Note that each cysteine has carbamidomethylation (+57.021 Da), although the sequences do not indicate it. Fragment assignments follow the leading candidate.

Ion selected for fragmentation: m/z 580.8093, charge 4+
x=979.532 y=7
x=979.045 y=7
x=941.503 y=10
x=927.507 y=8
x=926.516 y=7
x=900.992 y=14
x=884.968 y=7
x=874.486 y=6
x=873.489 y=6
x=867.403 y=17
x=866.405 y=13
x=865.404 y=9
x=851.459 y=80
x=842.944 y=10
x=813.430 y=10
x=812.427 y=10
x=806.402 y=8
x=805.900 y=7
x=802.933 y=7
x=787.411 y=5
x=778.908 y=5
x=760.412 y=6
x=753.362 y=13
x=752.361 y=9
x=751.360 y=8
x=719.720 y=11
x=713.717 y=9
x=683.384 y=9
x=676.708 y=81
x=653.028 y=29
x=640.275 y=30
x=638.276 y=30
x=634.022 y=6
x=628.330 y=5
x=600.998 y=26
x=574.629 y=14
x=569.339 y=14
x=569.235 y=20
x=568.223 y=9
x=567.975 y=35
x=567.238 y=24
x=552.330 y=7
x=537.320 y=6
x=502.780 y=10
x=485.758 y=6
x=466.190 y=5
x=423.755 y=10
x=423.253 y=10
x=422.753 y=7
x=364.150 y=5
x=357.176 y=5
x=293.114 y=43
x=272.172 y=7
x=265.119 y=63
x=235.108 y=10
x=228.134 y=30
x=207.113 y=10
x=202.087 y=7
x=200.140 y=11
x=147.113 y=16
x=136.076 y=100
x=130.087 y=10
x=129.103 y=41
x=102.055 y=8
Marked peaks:
- y1 +K, 147.11
- y9^2, 502.78
- y14^2, 802.93
- y15^2 +P, 851.46
- y15^3, 567.98
- y16^2 +V, 900.99
- y16^3, 601.00
- y17^3 +V, 634.02
- y18^2 +G, 979.05
- y18^3, 653.03
- y19^3 +A, 676.71
- y20^3 +E, 719.72
- b2 +YE, 293.11
- b3 +A, 364.15
- y1-H2O, 129.10
- y1-NH3, 130.09
- y15-NH3^2, 842.94
- b15-NH3^2, 812.43
- a2, 265.12
- AGV internal, 228.13
- EAGV internal, 357.18
- Imm-E, 102.06
- Imm-Y, 136.08
Best candidate: YEAGVVPPARFEAPRYEAGIK
Posterior probability: 99%
Modifications: none | Elemental formula: C107H162N28O30 | Calculated mass: 2319.2012 Da | Precursor mass error: +3.0 ppm | Explained intensity: 61% | Bond coverage: 9 of 20 | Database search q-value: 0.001 | Measured neutral mass: 2319.208 Da | Order not shown by the fragments: P8-E12, A13-I20
Another precursor seems to contribute: KMEKELINLATMCR/3 at m/z 579.63, with y3 466.19, y4 567.24, y5 638.28, y6 751.36, y7 865.40

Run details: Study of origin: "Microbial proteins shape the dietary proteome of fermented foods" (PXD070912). Sample details: material: tempeh; extract: SDS lysate, S-Trap tryptic peptides. Proteolysis: trypsin. How were the spectra acquired? On Orbitrap Exploris 480, using HCD.